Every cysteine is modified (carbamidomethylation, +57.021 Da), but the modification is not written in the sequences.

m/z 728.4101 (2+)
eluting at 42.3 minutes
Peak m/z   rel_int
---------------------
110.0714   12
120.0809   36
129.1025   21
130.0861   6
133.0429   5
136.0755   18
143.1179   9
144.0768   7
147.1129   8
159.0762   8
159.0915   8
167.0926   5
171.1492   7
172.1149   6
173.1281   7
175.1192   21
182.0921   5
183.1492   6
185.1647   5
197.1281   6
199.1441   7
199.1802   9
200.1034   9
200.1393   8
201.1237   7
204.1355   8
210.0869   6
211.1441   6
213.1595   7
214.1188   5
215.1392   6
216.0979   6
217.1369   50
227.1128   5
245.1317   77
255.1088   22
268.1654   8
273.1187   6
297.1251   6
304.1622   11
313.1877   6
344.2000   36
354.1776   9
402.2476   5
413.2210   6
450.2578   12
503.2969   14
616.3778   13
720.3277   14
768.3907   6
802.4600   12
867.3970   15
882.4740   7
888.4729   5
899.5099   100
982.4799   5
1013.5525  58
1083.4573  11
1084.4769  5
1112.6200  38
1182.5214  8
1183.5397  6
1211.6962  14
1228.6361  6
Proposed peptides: {"MLVVNPWLTQVR": 0.99}
PTMs: none
Formula: C67H110N18O16S
Calculated mass: 1454.8068 Da
Precursor error: -0.8 ppm
Backbone bonds with an ion: 9 of 11
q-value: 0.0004
Taxon: Equus caballus
Measured neutral mass: 1454.806 Da
Fragment matches:
imm(W) 159.0915
int VV-CO 171.1492
y1 175.1192
int LV-CO 185.1647
int LT-H2O 197.1281
int VV 199.1441
int LV 213.1595
int VN 214.1188
int LT 215.1392
a2 217.1369
b2 245.1317
int VVN 313.1877
b3 344.2000
y3 402.2476
y7++ 450.2578
y4 503.2969
y5 616.3778
y6 802.4600
y7 899.5099
y8 1013.5525
y9 1112.6200
y10 1211.6962

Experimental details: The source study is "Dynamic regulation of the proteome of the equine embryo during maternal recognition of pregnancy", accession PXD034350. The biological material was derived from Equus caballus. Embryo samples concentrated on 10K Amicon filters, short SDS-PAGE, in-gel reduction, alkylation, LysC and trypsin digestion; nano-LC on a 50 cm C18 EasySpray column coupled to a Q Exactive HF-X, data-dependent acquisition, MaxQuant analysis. The sample: material: embryo (conceptus). Digestion: trypsin. Which fragmentation method? HCD.